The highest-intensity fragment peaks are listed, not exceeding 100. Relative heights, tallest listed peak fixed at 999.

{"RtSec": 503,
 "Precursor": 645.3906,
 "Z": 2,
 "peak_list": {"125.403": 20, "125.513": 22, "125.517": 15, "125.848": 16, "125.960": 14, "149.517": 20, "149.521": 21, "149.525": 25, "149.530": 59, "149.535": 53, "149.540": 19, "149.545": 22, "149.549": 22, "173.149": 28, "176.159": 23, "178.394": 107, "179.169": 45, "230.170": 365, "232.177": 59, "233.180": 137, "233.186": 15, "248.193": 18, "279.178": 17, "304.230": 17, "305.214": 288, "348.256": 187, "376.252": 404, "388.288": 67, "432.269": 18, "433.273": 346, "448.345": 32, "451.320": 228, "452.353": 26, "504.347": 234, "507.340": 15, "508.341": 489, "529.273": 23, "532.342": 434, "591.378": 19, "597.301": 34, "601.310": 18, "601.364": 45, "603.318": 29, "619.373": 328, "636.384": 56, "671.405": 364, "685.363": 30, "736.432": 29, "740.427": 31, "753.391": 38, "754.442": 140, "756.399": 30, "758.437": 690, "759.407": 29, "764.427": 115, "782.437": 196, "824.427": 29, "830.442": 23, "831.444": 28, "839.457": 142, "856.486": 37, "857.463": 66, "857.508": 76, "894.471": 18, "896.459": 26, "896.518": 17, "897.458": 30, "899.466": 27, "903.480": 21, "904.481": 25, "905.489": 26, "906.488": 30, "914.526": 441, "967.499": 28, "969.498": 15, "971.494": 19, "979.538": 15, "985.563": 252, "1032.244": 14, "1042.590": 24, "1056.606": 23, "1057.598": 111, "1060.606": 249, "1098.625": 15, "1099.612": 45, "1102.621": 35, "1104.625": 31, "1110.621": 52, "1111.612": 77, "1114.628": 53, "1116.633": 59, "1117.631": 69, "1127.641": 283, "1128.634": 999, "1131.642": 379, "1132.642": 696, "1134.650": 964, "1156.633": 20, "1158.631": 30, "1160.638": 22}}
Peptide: (tmtpro)-AGVSYGK(tmtpro) (99%)
Theoretical neutral mass: 1288.7636 Da
Precursor error: +2.3 ppm
Share of listed intensity explained: 45%
Cleavages seen: 6 of 6
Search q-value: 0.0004
Taxon: Saccharomyces cerevisiae
Precursor neutral mass: 1288.767 Da
Fragment matches: cleaved tag 305.214, a1 348.256, b1 376.252, b2 433.273, y1 451.320, a3 504.347, y2 508.341, b3 532.342, a4 591.378, b4-H2O 601.364, b4 619.373, precursor-H2O^2 636.384, y3 671.405, y4-H2O 740.427, a5 754.442, y4 758.437, b5-H2O 764.427, b5 782.437, b6 839.457, y5 857.508, y6-H2O 896.518, y6 914.526

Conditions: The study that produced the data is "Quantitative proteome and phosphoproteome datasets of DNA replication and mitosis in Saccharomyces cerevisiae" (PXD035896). This sample is of Saccharomyces cerevisiae origin. Conditions of this sample: strain: W303; material: cells; genotype: wild type; medium: YEPD (yeast extract, peptone, glucose); method: TMT isobaric labelling. The proteins were cleaved with trypsin. These are HCD spectra.